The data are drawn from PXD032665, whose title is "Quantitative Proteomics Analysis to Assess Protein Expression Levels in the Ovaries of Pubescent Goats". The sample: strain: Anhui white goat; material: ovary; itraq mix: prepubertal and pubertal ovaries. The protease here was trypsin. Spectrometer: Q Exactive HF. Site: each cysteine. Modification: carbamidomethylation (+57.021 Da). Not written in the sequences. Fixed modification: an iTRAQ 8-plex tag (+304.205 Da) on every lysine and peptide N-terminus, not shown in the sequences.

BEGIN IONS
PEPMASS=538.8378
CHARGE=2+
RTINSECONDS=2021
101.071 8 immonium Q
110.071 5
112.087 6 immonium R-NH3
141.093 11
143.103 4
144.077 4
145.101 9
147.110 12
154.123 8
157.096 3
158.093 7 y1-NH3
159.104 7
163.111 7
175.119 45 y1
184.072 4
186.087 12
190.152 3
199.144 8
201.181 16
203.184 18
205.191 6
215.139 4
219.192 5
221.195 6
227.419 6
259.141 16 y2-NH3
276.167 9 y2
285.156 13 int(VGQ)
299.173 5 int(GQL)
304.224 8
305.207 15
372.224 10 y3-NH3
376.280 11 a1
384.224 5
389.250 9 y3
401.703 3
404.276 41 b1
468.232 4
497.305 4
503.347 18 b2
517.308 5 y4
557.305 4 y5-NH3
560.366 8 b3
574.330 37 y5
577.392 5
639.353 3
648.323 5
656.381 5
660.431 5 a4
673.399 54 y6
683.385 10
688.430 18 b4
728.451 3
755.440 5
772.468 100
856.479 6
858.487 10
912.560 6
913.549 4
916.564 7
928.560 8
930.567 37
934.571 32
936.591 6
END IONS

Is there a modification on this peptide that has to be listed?
Nope.

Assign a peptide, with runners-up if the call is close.
VVGQLTR
Assignment confidence: 0.99
Alternatives: none close

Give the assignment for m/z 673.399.
The peak at m/z 673.399 is assigned to y6, which represents the last 6 residues (VGQLTR), charge 1+.

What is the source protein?
Pro-apoptotic WT1 regulator (A0A8C2NEH4), residues 338 to 344.

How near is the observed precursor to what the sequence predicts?
The theoretical value, m/z 538.8401, yields a relative error of -4.3 ppm.

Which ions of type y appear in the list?
y1, y2, y3, y4, y5 and y6.